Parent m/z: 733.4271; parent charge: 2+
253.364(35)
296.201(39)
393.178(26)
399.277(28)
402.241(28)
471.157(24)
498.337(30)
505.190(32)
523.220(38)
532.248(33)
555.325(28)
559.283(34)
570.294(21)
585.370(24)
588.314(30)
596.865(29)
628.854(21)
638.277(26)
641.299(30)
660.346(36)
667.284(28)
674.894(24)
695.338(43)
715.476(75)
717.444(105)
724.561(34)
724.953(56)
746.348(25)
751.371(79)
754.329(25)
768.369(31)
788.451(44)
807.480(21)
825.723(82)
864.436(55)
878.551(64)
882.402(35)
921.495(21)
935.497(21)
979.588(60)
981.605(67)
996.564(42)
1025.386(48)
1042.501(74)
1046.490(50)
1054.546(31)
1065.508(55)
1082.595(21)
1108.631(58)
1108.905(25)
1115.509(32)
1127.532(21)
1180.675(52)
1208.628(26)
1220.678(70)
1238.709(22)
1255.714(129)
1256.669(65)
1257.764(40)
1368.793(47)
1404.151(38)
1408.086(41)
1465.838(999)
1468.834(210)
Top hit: PLFETYLSVLRK - very strong
Mods: none | Formula: C70H112N16O18 | Calculated mass: 1464.8341 Da | Precursor mass error: +3.8 ppm | Matched intensity: 45% | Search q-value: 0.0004 | Species: Homo sapiens | Precursor neutral mass: 1464.840 Da | Specificity: one end was not made by the enzyme | Residues the ladder does not order: S8-K12
What each peak is:
mz,ion
715.48,y6
878.55,y7
979.59,y8
1108.63,y9
1255.71,y10
1368.79,y11
588.31,b5
751.37,b6
864.44,b7
399.28,y3-NH3
498.34,y4-NH3
585.37,y5-NH3
570.29,b5-H2O
1465.84,precursor

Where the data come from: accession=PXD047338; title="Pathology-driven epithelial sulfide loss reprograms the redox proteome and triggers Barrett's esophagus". Sample species: Homo sapiens. The protease here was trypsin. What were the spectra measured on? timsTOF Pro 2.